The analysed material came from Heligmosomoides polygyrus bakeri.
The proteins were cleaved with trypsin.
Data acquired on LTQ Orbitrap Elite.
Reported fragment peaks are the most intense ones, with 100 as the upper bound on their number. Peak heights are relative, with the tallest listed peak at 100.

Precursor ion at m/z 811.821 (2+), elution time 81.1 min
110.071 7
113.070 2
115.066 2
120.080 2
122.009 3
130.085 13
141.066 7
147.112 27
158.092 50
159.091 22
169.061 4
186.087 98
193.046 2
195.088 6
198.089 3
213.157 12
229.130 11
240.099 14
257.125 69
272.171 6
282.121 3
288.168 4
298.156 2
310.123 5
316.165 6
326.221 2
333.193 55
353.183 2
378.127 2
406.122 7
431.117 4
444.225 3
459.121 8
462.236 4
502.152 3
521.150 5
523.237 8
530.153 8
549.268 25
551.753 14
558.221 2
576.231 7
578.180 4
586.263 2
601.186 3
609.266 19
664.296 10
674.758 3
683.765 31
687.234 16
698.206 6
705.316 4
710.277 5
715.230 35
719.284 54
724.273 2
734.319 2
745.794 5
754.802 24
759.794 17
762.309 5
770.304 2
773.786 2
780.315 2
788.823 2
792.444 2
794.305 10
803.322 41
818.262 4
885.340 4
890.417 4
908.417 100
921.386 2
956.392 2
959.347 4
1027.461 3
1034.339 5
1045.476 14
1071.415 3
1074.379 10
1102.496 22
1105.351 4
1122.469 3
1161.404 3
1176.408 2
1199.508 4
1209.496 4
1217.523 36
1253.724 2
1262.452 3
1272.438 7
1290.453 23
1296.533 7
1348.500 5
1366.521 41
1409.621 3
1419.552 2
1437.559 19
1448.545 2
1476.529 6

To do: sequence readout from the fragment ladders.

Neutral mass 1621.627 Da (precursor m/z 811.821, 2+).

In the y series, reading runs from the C-terminus and begins at water plus a proton (19.018):
y1 147.112: +128.094 = K
y2 333.193: +186.081 = W
y3 462.236: +129.043 = E
y4 549.268: +87.032 = S
y5 664.296: +115.028 = D
y7 908.417: +244.121 = possibly F + P, or L/I + M
y8 1045.476: +137.059 = H
y9 1102.496: +57.020 = G
y10 1217.523: +115.027 = tentatively D
y11 1366.521: +148.998 = C(+45.99)
y12 1437.559: +71.038 = A
Mass difference, last y ion to MH+: 185.08 = possibly A + N, or G + Q

b series (read from the N-terminus; start 1.007, a proton):
b2 186.087: +185.080 = possibly A + N, or G + Q
b3 257.125: +71.038 = A
b4 406.122: +148.997 = C(+45.99)
b5 521.150: +115.028 = tentatively D
b7 715.230: +194.080 = possibly G + H
b9 959.347: +244.117 = possibly F + P, or L/I + M
b10 1074.379: +115.032 = D
b11 1161.404: +87.025 = S
b12 1290.453: +129.049 = E
b13 1476.529: +186.076 = W
Subtract the last b ion from the whole peptide (MH+, less water): 128.10 = K

These singly charged ions give only part of the sequence: <gap 185.080>AC[Methylthio]<gap 115.028>GH<gap 244.117>DSEWK.

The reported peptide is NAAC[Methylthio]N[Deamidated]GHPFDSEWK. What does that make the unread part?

185.080 = NA (calculated 185.080)
115.028 = N[Deamidated] (calculated 115.027)
244.117 = PF (calculated 244.121)
Its calculated mass is 1621.629 Da, and the precursor gives 1621.627.

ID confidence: 0.99
Identified fragments: 110.071 -> imm(H), 120.080 -> imm(F), 130.085 -> y1-NH3, 147.112 -> y1, 158.092 -> a2, 159.091 -> imm(W), 169.061 -> b2-NH3, 186.087 -> b2, 195.088 -> internal-GH, 229.130 -> a3, 240.099 -> b3-NH3, 257.125 -> b3, 316.165 -> y2-NH3, 333.193 -> y2, 378.127 -> a4, 406.122 -> b4, 444.225 -> y3-H2O, 462.236 -> y3, 521.150 -> b5, 523.237 -> y8 2+, 549.268 -> y4, 551.753 -> y9 2+, 576.231 -> internal-PFDSE, 609.266 -> y10 2+, 664.296 -> y5, 674.758 -> y11-H2O 2+, 683.765 -> y11 2+, 687.234 -> a7, 698.206 -> b7-NH3, 710.277 -> y12-H2O 2+, 715.230 -> b7, 719.284 -> y12 2+, 745.794 -> y13-H2O 2+, 754.802 -> y13 2+, 762.309 -> internal-PFDSEW, 908.417 -> y7, 959.347 -> b9, 1027.461 -> y8-H2O, 1045.476 -> y8, 1074.379 -> b10, 1102.496 -> y9, 1161.404 -> b11, 1199.508 -> y10-H2O, 1217.523 -> y10, 1262.452 -> a12, 1272.438 -> b12-H2O, 1290.453 -> b12, 1348.500 -> y11-H2O, 1366.521 -> y11, 1419.552 -> y12-H2O, 1437.559 -> y12, 1448.545 -> a13, 1476.529 -> b13